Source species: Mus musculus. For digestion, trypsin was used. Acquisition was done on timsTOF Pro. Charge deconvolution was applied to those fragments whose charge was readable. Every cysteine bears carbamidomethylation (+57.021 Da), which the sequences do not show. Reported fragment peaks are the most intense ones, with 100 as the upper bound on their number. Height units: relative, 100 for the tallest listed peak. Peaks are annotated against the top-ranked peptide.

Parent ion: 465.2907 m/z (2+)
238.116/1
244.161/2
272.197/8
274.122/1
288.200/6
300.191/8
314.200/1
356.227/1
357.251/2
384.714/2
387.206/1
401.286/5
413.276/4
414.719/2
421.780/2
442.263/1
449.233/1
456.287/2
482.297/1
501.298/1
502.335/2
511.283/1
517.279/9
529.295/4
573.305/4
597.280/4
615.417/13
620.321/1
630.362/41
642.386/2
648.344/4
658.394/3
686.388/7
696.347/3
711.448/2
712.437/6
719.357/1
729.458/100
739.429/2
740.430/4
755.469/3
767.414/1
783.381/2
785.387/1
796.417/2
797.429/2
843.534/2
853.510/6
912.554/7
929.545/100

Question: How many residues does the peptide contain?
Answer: The peptide is 7 residues long.

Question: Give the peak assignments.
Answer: y2 at 288.200, y3 at 401.286, y4 at 615.417, y5 at 729.458, y6++ at 421.780, b4 at 529.295, b5 at 642.386, b6 at 755.469, y5-NH3 at 712.437, b4-H2O at 511.283, a4 at 501.298, precursor-H2O++ at 456.287, int(INK[+86.0368]) at 442.263

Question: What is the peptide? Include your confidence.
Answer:
- SINK[+86.0368]LIR, 90%

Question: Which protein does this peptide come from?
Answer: Eukaryotic translation initiation factor 2 subunit 1 (Eif2s1, Q6ZWX6), residues 58 to 64.

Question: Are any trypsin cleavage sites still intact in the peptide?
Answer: It has none.